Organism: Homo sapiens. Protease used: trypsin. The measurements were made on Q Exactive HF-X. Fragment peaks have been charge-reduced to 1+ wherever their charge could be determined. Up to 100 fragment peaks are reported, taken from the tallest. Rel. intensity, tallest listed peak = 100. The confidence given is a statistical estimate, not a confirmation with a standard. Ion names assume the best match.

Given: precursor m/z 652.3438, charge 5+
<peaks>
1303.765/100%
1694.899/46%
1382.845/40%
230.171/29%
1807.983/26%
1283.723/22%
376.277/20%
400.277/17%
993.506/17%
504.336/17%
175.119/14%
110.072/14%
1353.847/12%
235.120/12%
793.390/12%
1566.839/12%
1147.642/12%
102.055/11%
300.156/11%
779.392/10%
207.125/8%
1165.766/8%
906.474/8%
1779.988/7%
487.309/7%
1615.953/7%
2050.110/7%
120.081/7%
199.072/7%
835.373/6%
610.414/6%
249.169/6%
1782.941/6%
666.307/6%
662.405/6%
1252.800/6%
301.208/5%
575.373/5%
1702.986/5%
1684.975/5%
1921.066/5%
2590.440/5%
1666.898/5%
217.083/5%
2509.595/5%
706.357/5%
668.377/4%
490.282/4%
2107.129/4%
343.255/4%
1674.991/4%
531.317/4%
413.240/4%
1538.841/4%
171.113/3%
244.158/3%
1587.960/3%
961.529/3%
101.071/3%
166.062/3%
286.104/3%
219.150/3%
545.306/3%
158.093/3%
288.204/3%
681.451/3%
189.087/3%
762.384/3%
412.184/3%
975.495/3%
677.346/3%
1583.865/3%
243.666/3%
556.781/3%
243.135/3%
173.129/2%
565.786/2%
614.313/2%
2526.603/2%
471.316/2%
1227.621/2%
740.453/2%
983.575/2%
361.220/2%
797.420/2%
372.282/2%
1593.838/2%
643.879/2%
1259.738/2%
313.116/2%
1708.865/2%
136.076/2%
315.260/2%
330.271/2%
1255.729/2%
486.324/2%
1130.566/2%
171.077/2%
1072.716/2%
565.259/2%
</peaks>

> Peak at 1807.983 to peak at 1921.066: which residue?
The distance between the peaks is 113.083, which fits the residue mass of leucine or isoleucine (L/I), 113.084.

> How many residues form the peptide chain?
A total of 24 residues.

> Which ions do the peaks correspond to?
y1+ 376.28; y2+ 504.34; y3+ 575.37; y4+ 662.41; b3+ 531.32; b4+ 668.38; b5+ 797.42; b7+ 1283.72; b10+ 1566.84; b11+ 1694.90; b12+ 1807.98; b13+ 1921.07; b14+ 2050.11; b15+ 2107.13; y2-H2O+ 486.32; y2-NH3+ 487.31; y2-NH3++ 244.16; a7+ 1255.73; a10+ 1538.84; a11+ 1666.90; a12+ 1779.99; internal LEG 300.16; internal PGEQ 412.18; internal ILEG 413.24; Imm-Q 101.07; Imm-E 102.06; Imm-H 110.07; intact tag 230.17

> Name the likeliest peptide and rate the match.
1. [+229.1629]-GMLHEEK[+229.1629]PGEQILEGGSESESAQK[+229.1629], probability 98%

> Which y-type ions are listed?
y1, y2, y3 and y4.

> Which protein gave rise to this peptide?
Transport and Golgi organization protein 1 homolog (MIA3, Q5JRA6), residues 538 to 561.

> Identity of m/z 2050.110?
The peak at m/z 2050.110 is assigned to b14+, which represents the first 14 residues (GMLHEEKPGEQILE), charge 1+.